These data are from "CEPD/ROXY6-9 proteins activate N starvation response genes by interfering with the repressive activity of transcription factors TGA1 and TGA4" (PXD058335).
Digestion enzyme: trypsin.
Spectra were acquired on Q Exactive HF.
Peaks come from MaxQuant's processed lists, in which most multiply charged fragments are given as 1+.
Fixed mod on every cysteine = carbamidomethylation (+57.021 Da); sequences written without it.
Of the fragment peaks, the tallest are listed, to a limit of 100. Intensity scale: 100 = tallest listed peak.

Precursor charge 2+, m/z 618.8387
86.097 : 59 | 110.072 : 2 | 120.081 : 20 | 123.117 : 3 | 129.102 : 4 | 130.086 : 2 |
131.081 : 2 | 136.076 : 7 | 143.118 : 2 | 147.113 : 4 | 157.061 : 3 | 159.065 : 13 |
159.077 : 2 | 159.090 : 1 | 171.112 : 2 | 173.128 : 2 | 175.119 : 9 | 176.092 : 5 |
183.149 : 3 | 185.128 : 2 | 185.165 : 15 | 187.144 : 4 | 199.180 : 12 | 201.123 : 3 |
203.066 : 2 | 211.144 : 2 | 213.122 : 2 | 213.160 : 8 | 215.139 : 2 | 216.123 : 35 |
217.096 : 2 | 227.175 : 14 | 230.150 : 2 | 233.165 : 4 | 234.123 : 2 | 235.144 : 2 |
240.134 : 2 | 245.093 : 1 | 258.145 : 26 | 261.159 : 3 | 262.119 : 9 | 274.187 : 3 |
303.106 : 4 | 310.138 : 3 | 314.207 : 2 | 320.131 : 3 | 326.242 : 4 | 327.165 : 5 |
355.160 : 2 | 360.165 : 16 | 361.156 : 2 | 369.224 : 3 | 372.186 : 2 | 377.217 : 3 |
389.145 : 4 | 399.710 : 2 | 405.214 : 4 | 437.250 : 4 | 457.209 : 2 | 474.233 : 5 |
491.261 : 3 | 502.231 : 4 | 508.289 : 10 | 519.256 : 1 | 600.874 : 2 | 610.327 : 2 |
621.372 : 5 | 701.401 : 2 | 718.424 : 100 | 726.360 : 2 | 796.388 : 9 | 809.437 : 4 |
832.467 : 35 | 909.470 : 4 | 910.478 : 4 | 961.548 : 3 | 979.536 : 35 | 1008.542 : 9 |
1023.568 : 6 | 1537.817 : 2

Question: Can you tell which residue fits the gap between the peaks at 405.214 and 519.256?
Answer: The spacing comes out at 114.042. That corresponds to asparagine (N), residue mass 114.043.

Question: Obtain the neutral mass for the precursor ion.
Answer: The expression (m/z − 1.00728) × 2 evaluates to 1235.663 Da.

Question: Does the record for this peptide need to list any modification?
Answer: No, none.

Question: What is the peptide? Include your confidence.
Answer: SGIFNPIAYVR, confident

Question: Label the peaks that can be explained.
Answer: 86.097 immonium L/I, 120.081 immonium F, 136.076 immonium Y, 143.118 internal GI-CO, 171.112 internal GI, 175.119 y1, 183.149 internal PI-CO, 185.128 internal IA, 211.144 internal PI, 230.150 a3, 233.165 internal IF-CO, 234.123 internal FN-CO, 240.134 b3-H2O, 258.145 b3, 261.159 internal IF, 262.119 internal FN, 274.187 y2, 377.217 a4, 405.214 b4, 437.250 y3, 491.261 y4-NH3, 502.231 b5-NH3, 508.289 y4, 519.256 b5, 610.327 p-NH3++, 621.372 y5, 701.401 y6-NH3, 718.424 y6, 832.467 y7, 979.536 y8